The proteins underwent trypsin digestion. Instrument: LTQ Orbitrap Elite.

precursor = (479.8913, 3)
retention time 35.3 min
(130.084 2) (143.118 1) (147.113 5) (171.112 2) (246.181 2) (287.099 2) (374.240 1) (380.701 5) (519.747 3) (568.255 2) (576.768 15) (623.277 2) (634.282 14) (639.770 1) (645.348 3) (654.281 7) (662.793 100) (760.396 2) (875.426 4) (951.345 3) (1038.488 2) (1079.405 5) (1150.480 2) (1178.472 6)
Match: IGDNYDDRDQVK
Confidence: 0.99
Not ruled out: none
PTMs: none; Theoretical neutral mass: 1436.6532 Da; Mass error: -0.8 ppm; Explained intensity: 88%; Bonds covered: 9 of 11; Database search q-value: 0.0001; Termini: one end was not made by the enzyme; Residues whose order the peaks leave open: D7-D9
What each peak is:
147.113	y1 +K
246.181	y2 +V
374.240	y3 +Q
760.396	y6 +DRD
380.701	y6 2+
875.426	y7 +D
1038.488	y8 +Y
519.747	y8 2+
576.768	y9 2+ +N
634.282	y10 2+ +D
662.793	y11 2+ +G
171.112	b2 +IG
568.255	y9-NH3 2+
654.281	y11-NH3 2+
143.118	a2
287.099	internal GDN